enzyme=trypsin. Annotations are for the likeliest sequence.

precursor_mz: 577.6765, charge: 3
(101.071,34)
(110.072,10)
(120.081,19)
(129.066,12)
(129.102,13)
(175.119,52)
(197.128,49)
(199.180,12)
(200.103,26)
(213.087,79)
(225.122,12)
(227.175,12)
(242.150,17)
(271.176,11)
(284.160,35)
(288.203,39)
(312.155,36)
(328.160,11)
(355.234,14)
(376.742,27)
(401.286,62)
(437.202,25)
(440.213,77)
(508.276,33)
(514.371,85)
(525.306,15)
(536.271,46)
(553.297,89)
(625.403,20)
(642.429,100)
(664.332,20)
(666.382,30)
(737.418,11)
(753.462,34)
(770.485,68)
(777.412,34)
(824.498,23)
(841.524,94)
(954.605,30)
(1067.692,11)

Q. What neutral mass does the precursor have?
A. That works out to 1730.008 Da: (m/z − 1.00728) × 3.

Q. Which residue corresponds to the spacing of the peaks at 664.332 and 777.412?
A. gap=113.080; residue=leucine or isoleucine (L/I); residue mass=113.084

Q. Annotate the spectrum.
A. 175.119 is y1 +R | 288.203 is y2 +L | 401.286 is y3 +L | 514.371 is y4 +L | 642.429 is y5 +Q | 770.485 is y6 +Q | 841.524 is y7 +A | 954.605 is y8 +L | 1067.692 is y9 +L | 225.122 is b2 +[Gln->pyro-Glu]-QL | 437.202 is b4 +PD | 536.271 is b5 +V | 664.332 is b6 +Q | 777.412 is b7 +L | 271.176 is y2-NH3 | 625.403 is y5-NH3 | 753.462 is y6-NH3 | 824.498 is y7-NH3 | 197.128 is a2 | 508.276 is a5 | 199.180 is internal-LL-CO | 200.103 is internal-AQ | 213.087 is internal-PD | 227.175 is internal-LL | 242.150 is internal-QL | 312.155 is internal-PDV | 328.160 is internal-AQQ | 355.234 is internal-QLL | 440.213 is internal-PDVQ | 553.297 is internal-PDVQL | 666.382 is internal-PDVQLL | 101.071 is Imm-Q

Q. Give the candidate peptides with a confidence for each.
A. [Gln->pyro-Glu]-QLPDVQLLAQQLLLR
P(correct): 0.99
Other possibilities: -

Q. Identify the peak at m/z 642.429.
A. It is y5 at m/z 642.429: the last 5 residues (QLLLR), charge 1+.